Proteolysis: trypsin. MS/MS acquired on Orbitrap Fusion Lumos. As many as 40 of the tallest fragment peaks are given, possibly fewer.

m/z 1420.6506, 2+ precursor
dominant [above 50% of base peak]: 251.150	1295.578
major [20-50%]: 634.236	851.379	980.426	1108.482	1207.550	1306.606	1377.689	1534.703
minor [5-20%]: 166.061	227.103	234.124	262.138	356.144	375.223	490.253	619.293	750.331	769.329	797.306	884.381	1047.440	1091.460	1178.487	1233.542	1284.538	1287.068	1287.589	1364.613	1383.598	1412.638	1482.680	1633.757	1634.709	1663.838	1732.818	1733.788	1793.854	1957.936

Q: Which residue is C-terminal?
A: It is lysine (K).

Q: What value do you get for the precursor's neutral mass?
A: Neutral mass: 2839.287 Da; formula: (m/z − 1.00728) × 2.

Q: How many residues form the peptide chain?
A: Number of residues: 23.

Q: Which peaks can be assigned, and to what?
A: y21^2 1295.578 | b2 251.150 | y10 1207.550 | b12 1534.703 | y9 1108.482 | y11 1306.606 | y7 851.379 | y8 980.426 | internal PEEYD 634.236 | b7 884.381 | y4 490.253 | b14 1732.818 | internal PEE 356.144 | b8 1047.440 | b9 1178.487 | y9-NH3 1091.460 | y6 750.331 | internal PE 227.103 | b20^2 1233.542 | y15 1793.854 | y5 619.293 | y2 262.138 | y21-NH3^2 1287.068 | b13 1633.757 | y3 375.223

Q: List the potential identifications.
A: LHPEEYDYMKDIVVQETMEDIDK (secure, 99%)

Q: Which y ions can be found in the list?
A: y2, y3, y4, y5, y6, y7, y8, y9, y10, y11, y15 and y21.

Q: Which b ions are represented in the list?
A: b2, b7, b8, b9, b12, b13, b14 and b20.

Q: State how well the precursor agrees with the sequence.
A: Compared with the calculated m/z (1420.6539), the error amounts to -2.3 ppm.

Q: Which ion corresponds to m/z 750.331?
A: The peak at m/z 750.331 comes from y6, that is, the last 6 residues (MEDIDK), charge 1+.